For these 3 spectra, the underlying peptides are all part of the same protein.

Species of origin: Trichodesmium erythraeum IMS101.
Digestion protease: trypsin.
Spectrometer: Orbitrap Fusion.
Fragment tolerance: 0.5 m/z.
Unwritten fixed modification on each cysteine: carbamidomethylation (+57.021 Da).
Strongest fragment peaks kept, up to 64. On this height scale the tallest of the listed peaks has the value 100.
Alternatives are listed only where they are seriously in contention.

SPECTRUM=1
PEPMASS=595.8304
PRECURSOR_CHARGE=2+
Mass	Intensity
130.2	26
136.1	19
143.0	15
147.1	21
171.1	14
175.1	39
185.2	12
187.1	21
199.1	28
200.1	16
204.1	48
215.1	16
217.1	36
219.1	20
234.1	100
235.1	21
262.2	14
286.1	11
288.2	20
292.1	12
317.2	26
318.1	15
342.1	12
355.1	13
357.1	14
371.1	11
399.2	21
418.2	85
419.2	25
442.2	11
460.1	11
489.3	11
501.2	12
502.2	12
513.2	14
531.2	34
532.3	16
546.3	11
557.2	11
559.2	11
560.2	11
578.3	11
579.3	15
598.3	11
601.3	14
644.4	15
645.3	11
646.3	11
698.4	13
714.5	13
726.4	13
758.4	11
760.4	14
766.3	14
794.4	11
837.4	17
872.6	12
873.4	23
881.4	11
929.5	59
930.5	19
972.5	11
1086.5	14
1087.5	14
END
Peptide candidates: {"NFGNNLITLGK": 0.99}
What each peak is: 147.1 [y1 +K], 204.1 [y2 +G], 317.2 [y3 +L], 418.2 [y4 +T], 531.2 [y5 +I], 644.4 [y6 +L], 758.4 [y7 +N], 872.6 [y8 +N], 929.5 [y9 +G], 262.2 [b2 +NF], 234.1 [a2], 419.2 [y4 13C], 930.5 [y9 13C]

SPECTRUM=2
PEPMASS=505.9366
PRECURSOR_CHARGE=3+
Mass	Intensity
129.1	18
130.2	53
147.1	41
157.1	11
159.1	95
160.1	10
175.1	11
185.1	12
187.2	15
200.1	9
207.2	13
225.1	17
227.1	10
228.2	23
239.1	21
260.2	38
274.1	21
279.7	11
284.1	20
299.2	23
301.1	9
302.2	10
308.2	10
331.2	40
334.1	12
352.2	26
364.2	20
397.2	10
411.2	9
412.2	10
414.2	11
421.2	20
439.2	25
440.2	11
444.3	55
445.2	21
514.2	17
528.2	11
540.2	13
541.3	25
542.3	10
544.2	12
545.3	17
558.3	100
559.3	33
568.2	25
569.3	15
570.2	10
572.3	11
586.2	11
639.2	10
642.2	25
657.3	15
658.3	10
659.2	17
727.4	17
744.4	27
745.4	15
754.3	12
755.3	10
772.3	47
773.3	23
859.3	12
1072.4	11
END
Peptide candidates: {"LTHSFADWNLALK": 0.99}
What each peak is: 147.1 [y1 +K], 260.2 [y2 +L], 331.2 [y3 +A], 444.3 [y4 +L], 558.3 [y5 +N], 279.7 [y5++], 744.4 [y6 +W], 352.2 [b3 +LTH], 439.2 [b4 +S], 586.2 [b5 +F], 657.3 [b6 +A], 772.3 [b7 +D], 1072.4 [b9 +WN], 541.3 [y5-NH3], 727.4 [y6-NH3], 334.1 [b3-H2O], 754.3 [b7-H2O], 187.2 [a2], 411.2 [a4], 421.2 [b4-H2O or y7-H2O++], 159.1 [immonium W], 445.2 [y4 13C], 542.3 [y5-NH3 13C], 559.3 [y5 13C], 745.4 [y6 13C], 773.3 [b7 13C]

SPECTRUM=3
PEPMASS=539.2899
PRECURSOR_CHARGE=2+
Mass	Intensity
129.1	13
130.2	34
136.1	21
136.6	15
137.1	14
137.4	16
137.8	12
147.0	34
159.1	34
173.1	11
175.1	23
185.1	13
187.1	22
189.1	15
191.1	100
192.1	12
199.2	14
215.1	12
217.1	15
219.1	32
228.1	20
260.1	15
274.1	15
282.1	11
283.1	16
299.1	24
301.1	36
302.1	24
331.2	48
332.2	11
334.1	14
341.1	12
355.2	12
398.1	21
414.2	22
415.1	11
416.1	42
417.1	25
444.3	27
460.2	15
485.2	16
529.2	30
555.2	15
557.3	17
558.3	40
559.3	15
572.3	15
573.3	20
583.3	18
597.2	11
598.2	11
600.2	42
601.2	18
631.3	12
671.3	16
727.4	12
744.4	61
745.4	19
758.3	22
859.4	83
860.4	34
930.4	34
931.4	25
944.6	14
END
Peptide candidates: {"FADWNLALK": 0.99}
What each peak is: 147.0 [y1 +K], 260.1 [y2 +L], 331.2 [y3 +A], 444.3 [y4 +L], 558.3 [y5 +N], 744.4 [y6 +W], 859.4 [y7 +D], 930.4 [y8 +A], 219.1 [b2 +FA], 334.1 [b3 +D], 129.1 [y1-H2O], 191.1 [a2], 159.1 [immonium W], 559.3 [y5 13C], 745.4 [y6 13C], 860.4 [y7 13C]

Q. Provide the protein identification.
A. Tetratricopeptide TPR_2 (Tery_0626, Q118K6).